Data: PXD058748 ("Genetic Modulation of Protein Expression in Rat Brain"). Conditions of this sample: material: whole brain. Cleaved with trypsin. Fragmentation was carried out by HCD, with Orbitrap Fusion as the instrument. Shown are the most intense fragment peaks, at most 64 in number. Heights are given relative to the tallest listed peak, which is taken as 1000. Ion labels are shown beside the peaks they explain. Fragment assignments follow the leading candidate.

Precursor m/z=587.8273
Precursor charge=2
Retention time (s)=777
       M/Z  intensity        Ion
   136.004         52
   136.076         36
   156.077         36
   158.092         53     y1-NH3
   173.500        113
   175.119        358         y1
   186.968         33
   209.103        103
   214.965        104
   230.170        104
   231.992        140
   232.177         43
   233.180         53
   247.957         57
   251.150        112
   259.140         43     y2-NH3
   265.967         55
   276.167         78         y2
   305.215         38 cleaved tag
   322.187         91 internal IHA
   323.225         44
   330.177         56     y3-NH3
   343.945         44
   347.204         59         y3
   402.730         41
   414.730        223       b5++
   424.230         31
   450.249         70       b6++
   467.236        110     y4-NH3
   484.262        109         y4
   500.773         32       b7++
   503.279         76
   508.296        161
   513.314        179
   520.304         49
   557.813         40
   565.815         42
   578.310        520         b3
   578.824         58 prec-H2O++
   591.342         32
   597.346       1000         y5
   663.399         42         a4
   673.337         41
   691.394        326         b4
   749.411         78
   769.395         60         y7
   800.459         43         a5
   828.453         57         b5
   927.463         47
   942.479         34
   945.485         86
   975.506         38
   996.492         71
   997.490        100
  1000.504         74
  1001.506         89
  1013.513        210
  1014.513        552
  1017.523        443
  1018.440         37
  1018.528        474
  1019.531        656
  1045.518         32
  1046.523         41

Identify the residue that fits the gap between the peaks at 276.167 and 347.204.
With a residue mass of 71.037, alanine (A) matches the gap of 71.037.

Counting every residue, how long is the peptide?
8 residues long.

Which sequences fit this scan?
- (+304.21)-TGDIHATR [secure, 99%]

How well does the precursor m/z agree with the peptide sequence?
The expected m/z is 587.8286, making the error -2.2 ppm.

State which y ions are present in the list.
y1, y2, y3, y4, y5 and y7.

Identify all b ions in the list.
b3, b4, b5, b6 and b7.

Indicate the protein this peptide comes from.
Cadherin 10 (Cdh10, F1LR98), residues 108 to 115.